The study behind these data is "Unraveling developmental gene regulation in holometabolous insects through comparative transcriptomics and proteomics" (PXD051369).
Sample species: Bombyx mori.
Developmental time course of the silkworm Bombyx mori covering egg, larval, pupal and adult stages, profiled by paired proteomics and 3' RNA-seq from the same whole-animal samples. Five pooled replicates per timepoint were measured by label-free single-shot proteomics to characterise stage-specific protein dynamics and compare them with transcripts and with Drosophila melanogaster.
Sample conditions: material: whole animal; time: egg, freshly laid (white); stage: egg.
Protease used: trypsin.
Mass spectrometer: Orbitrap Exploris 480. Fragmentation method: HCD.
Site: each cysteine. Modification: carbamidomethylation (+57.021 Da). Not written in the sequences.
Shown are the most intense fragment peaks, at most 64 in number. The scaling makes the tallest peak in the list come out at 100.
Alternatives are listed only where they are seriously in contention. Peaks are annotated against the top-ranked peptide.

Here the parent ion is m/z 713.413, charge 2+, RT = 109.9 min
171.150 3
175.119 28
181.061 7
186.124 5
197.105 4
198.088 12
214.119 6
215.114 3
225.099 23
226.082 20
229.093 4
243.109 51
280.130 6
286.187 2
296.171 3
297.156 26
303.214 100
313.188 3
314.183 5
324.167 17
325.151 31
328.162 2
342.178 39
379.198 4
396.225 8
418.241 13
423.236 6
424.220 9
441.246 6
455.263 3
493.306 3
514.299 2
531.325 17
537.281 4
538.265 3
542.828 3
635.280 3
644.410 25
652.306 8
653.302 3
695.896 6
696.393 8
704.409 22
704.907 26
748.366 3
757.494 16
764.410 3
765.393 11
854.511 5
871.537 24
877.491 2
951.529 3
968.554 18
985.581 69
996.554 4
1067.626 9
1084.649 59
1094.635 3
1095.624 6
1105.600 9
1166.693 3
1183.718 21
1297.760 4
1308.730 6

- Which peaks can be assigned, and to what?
  175.119 y1 | 186.124 NV-CO internal | 214.119 NV internal | 215.114 a2 | 225.099 b2-H2O | 226.082 b2-NH3 | 229.093 NN internal | 243.109 b2 | 286.187 y2-NH3 | 303.214 y2 | 313.188 NVV internal | 314.183 a3 | 324.167 b3-H2O | 325.151 b3-NH3 | 328.162 VNN internal | 342.178 b3 | 418.241 y3 | 423.236 b4-H2O | 424.220 b4-NH3 | 441.246 b4 | 455.263 NNLI internal | 514.299 y4-NH3 | 531.325 y4 | 537.281 b5-H2O | 538.265 b5-NH3 | 542.828 y9++ | 644.410 y5 | 652.306 b6-NH3 | 704.409 parent-H2O++ | 704.907 parent-NH3++ | 757.494 y6 | 764.410 b7-H2O | 765.393 b7-NH3 | 854.511 y7-NH3 | 871.537 y7 | 877.491 b8-H2O | 968.554 y8-NH3 | 985.581 y8 | 1067.626 y9-NH3 | 1084.649 y9 | 1105.600 b10-H2O | 1166.693 y10-NH3 | 1183.718 y10 | 1297.760 y11

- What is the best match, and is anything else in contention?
  QNVVNNLIIDKR - 0.99

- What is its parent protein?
  Low molecular mass lipoprotein PBMHPC-23 (P09338), residues 66 to 77 (not unique: other genes encoding it, 4).

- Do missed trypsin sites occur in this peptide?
  Missed cleavage count: 1; located after K11.